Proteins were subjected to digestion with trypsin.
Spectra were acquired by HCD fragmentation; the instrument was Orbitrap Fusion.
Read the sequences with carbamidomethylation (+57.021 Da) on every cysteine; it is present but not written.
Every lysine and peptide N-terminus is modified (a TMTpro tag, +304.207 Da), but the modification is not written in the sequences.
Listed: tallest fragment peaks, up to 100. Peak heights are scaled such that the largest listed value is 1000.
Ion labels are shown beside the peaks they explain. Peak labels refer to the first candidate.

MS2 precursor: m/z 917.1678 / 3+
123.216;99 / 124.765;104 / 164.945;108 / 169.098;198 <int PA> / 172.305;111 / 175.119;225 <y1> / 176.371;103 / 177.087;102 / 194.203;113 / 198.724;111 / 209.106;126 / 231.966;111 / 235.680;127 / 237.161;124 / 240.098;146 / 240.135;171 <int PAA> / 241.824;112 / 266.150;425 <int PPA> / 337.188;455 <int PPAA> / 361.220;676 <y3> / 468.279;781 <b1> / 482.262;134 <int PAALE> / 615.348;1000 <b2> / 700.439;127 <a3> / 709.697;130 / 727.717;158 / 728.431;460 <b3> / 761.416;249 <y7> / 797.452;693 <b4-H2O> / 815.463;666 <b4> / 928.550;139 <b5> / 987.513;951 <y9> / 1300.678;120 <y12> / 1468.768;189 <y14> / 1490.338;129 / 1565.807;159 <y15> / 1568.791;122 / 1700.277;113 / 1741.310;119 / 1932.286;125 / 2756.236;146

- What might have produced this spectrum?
  1. YFISLQQPPAALEPESVVDVSR | very strong

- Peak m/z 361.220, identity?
  The identity of the m/z 361.220 peak is y3: the last 3 residues (VSR), charge 1+.